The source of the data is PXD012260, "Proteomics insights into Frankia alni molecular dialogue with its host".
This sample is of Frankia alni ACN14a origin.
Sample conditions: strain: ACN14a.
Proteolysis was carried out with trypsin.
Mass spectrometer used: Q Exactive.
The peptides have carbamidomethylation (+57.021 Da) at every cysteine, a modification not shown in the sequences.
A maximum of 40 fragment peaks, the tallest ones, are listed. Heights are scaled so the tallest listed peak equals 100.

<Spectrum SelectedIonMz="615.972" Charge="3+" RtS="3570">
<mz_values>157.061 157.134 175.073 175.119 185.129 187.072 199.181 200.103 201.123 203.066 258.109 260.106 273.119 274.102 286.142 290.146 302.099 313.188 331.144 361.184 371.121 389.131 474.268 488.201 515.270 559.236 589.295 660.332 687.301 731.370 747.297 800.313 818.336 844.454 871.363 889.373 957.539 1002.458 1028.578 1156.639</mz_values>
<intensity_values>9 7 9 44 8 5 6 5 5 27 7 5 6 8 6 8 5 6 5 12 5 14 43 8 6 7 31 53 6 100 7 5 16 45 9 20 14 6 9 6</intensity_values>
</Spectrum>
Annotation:
y1 175.119
y2 290.146
y3 361.184
y4 474.268
y5 589.295
y6 660.332
y7 731.370
y8 844.454
y9 957.539
y10 1028.578
y12 1156.639
b2 203.066
b3 274.102
b4 389.131
b5 488.201
b6 559.236
b8 747.297
b9 818.336
b10 889.373
b11 1002.458
y2-NH3 273.119
b4-H2O 371.121
b10-H2O 871.363
a2 175.073
internal-AL-CO 157.134
internal-AL 185.129
internal-DA 187.072
internal-GAA 200.103
internal-AAD 258.109
internal-AMG 260.106
internal-ADV 286.142
internal-DAD 302.099
internal-GAAL 313.188
internal-AMGA 331.144
ID: SDADVAMGAALIAADLADR
Posterior probability: 99%
Not ruled out: none
Mods: none | Formula: C76H128N22O29S | Backbone bonds with an ion: 17 of 18 | Protein: PBP domain-containing protein (FRAAL4947, Q0RG01) | Protein positions: 359-377 | Organism: Frankia alni